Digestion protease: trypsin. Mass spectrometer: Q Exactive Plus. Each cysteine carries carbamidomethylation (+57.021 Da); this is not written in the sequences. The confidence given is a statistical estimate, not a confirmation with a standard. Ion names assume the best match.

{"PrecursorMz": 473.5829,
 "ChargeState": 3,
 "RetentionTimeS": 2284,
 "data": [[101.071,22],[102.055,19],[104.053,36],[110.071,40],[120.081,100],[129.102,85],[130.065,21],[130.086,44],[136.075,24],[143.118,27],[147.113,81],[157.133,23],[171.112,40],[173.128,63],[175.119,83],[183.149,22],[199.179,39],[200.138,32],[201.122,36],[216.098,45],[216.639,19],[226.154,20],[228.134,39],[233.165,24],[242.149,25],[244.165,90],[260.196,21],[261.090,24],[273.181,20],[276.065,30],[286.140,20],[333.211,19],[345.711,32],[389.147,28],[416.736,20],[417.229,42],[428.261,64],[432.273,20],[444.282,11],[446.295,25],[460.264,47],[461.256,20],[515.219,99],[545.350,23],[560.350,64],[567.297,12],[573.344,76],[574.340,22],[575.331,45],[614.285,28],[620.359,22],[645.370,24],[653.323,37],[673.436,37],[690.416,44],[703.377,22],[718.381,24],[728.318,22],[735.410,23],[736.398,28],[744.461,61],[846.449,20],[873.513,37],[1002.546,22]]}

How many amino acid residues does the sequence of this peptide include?
13 residues.

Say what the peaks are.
{"y1 +R": 175.119, "y5": 560.350, "y6 +L": 673.436, "y7 +A": 744.461, "y8 +E": 873.513, "y9 +E": 1002.546, "y10^2 +M": 567.297, "y12^2 +GD": 653.323, "b2 +IG": 171.112, "b3 +D": 286.140, "y8-H2O^2": 428.261, "a2": 143.118, "imm E": 102.055, "imm M": 104.053}

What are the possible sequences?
{"IGDMEEALSAVKR": "almost certain"}

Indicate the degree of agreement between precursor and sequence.
The theoretical m/z is 473.5818, which gives an error of +2.4 ppm.